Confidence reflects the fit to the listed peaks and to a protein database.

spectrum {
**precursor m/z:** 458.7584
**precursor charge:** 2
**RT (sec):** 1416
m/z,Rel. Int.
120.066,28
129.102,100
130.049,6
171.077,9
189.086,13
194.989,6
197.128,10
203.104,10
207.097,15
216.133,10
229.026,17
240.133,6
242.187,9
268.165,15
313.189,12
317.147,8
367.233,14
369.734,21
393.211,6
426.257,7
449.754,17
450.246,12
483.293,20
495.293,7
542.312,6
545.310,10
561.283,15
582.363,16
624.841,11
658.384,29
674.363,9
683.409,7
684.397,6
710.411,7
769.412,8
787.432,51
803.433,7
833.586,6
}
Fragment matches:
  120.066 y1
  483.293 b5
  449.754 prec-H2O²⁺
  582.363 b6
  268.165 PVA internal
  207.097 y2
  367.233 PVAV internal
  189.086 y2-H2O
  313.189 b3
  450.246 prec-NH3²⁺
  216.133 b2
  317.147 y3-H2O
  710.411 b7
  495.293 PVAVQ internal
First choice: KSPVAVQST
Confidence: 0.98
Not ruled out: -
Mods: none; Calculated monoisotopic mass: 915.5025 Da; Bonds covered: 6 of 8; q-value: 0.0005; From protein: Delta(3,5)-Delta(2,4)-dienoyl-CoA isomerase, mitochondrial (ECH1, Q13011); Residues: 267-275; Species: Homo sapiens; Neutral mass: 915.502 Da

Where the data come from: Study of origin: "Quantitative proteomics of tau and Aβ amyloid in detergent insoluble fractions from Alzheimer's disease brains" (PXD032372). Biological source: Homo sapiens. Sample details: material: frontal cortex; clinical group: Alzheimer's disease. Peptides were generated by digestion with Lys-N. Acquired on Orbitrap Eclipse with HCD.